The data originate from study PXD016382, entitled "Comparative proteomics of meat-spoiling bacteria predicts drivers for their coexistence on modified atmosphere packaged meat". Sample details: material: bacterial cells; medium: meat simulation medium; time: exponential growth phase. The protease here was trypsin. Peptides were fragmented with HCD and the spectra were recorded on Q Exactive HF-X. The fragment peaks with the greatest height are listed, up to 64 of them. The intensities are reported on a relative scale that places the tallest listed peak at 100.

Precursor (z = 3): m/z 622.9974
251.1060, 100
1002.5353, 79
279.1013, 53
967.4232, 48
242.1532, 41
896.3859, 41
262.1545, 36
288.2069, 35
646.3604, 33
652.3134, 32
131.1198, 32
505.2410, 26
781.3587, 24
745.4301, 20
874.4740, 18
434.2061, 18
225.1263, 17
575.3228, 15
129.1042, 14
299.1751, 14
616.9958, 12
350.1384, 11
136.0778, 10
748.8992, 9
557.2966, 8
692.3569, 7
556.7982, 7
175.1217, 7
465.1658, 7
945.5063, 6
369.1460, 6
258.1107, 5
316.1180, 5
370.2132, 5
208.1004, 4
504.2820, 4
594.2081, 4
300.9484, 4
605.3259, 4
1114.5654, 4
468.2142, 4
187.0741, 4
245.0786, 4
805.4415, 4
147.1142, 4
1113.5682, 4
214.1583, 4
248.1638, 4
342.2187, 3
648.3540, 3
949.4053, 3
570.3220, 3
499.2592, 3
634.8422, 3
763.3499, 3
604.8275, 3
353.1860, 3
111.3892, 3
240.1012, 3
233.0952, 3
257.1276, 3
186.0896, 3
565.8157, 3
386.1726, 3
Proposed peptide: QEILDEAHKQVDNVTK [90%]
Molecular formula: C79H131N23O29
Monoisotopic mass: 1865.9483 Da
Explained intensity: 8%
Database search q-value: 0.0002
Source protein: DNA-directed RNA polymerase subunit beta' (rpoC, A0A2R7ZTM7)
Protein positions: 670-685
Protein's organism: Carnobacterium divergens
Peaks accounted for:
251.1060, 100 ?
1002.5353, 79 ?
279.1013, 53 ?
967.4232, 48 ?
242.1532, 41 ?
896.3859, 41 ?
262.1545, 36 ?
288.2069, 35 ?
646.3604, 33 ?
652.3134, 32 ?
131.1198, 32 ?
505.2410, 26 ?
781.3587, 24 ?
745.4301, 20 ?
874.4740, 18 ?
434.2061, 18 ?
225.1263, 17 ?
575.3228, 15 ?
129.1042, 14 y1-H2O
299.1751, 14 ?
616.9958, 12 precursor-H2O+++
350.1384, 11 ?
136.0778, 10 ?
748.8992, 9 y13++
557.2966, 8 ?
692.3569, 7 y12++
556.7982, 7 ?
175.1217, 7 ?
465.1658, 7 ?
945.5063, 6 ?
369.1460, 6 ?
258.1107, 5 b2
316.1180, 5 ?
370.2132, 5 ?
208.1004, 4 ?
504.2820, 4 ?
594.2081, 4 ?
300.9484, 4 ?
605.3259, 4 ?
1114.5654, 4 ?
468.2142, 4 ?
187.0741, 4 ?
245.0786, 4 ?
805.4415, 4 y14++
147.1142, 4 y1
1113.5682, 4 ?
214.1583, 4 ?
248.1638, 4 y2
342.2187, 3 ?
648.3540, 3 ?
949.4053, 3 ?
570.3220, 3 y10++
499.2592, 3 ?
634.8422, 3 y11++
763.3499, 3 ?
604.8275, 3 ?
353.1860, 3 b3-H2O
111.3892, 3 ?
240.1012, 3 b2-H2O
233.0952, 3 ?
257.1276, 3 ?
186.0896, 3 ?
565.8157, 3 ?
386.1726, 3 ?
Probable co-eluting peptide: LQGAEVAATDLR/2 at m/z 622.35, with y1 at 175.1217, b2 at 242.1532, y2 at 288.2069, b3 at 299.1751, b4 at 370.2132, b5 at 499.2592, y4 at 504.2820, y5 at 575.3228, y6 at 646.3604, y7 at 745.4301, y8 at 874.4740, y9 at 945.5063, y10 at 1002.5353